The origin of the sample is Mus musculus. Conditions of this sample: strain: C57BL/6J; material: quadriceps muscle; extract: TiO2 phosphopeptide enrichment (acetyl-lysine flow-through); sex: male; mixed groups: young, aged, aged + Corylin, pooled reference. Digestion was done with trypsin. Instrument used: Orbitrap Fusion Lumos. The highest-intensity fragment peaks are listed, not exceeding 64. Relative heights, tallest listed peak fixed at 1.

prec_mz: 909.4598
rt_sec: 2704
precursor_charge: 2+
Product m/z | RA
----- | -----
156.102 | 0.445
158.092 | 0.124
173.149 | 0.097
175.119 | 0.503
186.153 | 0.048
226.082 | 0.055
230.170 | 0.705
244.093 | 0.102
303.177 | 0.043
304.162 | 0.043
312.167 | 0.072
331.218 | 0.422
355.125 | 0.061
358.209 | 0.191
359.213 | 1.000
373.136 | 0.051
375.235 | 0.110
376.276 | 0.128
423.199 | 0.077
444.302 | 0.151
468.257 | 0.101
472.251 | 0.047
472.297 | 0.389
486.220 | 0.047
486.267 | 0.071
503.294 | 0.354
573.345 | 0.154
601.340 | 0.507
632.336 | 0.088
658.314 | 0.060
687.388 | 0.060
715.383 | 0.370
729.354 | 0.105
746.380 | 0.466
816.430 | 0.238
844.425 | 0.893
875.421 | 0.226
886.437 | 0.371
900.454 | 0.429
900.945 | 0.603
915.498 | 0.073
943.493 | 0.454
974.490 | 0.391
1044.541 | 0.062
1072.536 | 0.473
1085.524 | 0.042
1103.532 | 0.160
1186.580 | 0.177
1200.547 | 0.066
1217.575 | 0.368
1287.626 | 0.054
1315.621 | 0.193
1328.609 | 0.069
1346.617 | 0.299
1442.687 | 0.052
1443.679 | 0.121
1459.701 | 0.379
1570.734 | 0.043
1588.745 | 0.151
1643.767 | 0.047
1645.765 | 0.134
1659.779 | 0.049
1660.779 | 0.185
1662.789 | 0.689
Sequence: (+229.16)-ELENEVENEQK(+72.02)R, 0.75
Neutral mass: 1816.905 Da
Identified fragments: 175.12 [y(1)]; 375.24 [y(2)]; 503.29 [y(3)]; 632.34 [y(4)]; 746.38 [y(5)]; 875.42 [y(6)]; 974.49 [y(7)]; 1103.53 [y(8)]; 1217.58 [y(9)]; 1346.62 [y(10)]; 1459.70 [y(11)]; 359.21 [b(1)]; 472.30 [b(2)]; 601.34 [b(3)]; 715.38 [b(4)]; 844.43 [b(5)]; 943.49 [b(6)]; 1072.54 [b(7)]; 1186.58 [b(8)]; 1315.62 [b(9)]; 1443.68 [b(10)]; 158.09 [y(1)-NH3]; 358.21 [y(2)-NH3]; 486.27 [y(3)-NH3]; 729.35 [y(5)-NH3]; 1085.52 [y(8)-H2O]; 1200.55 [y(9)-NH3]; 1328.61 [y(10)-H2O]; 1442.69 [y(11)-NH3]; 331.22 [a(1)]; 444.30 [a(2)]; 573.35 [a(3)]; 687.39 [a(4)]; 816.43 [a(5)]; 915.50 [a(6)]; 1044.54 [a(7)]; 1287.63 [a(9)]; 900.45 [p-H2O(2+)]; 900.95 [p-NH3(2+)]; 226.08 [internal EN-H2O]; 244.09 [internal EN]; 355.13 [internal ENE-H2O]; 373.14 [internal ENE]; 486.22 [internal LENE]; 230.17 [whole tag]